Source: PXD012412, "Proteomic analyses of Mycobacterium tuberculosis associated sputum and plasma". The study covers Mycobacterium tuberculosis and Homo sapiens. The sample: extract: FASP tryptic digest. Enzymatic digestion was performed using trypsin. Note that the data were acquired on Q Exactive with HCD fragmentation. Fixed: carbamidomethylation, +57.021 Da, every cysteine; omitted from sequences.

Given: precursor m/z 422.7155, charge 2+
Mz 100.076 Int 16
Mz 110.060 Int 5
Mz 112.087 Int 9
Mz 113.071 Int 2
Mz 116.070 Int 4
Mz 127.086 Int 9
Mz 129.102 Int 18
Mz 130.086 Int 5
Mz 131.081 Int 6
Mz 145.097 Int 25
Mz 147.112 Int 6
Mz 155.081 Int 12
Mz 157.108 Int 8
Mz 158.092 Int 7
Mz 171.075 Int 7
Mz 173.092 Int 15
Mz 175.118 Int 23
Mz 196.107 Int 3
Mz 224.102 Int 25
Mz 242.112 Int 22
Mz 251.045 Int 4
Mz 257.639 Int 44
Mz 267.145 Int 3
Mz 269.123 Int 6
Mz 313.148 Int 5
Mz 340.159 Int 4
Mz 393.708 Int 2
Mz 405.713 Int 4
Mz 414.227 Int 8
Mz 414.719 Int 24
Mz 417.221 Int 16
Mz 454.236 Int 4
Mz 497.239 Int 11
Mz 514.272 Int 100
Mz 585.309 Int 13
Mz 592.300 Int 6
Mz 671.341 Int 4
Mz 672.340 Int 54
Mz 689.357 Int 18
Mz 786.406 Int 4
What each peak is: 175.118 -> y(1), 417.221 -> y(4), 514.272 -> y(5), 257.639 -> y(5)²⁺, 585.309 -> y(6), 672.340 -> y(7), 173.092 -> b(2), 157.108 -> y(1)-H2O, 158.092 -> y(1)-NH3, 155.081 -> b(2)-H2O, 242.112 -> b(3)-H2O, 313.148 -> b(4)-H2O, 145.097 -> a(2), 269.123 -> int(PGN), 340.159 -> int(APGN), 112.087 -> Imm-R-NH3
Potential peptides:
  ATSAPGNAR 99%
Mods: none | Theoretical neutral mass: 843.4199 Da | Precursor error: -4.1 ppm | Cleavages seen: 5 of 8 | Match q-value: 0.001 | Neutral mass: 843.416 Da | Specificity: one end was not made by the enzyme | Residues the ladder does not order: A1-T2, G6-A8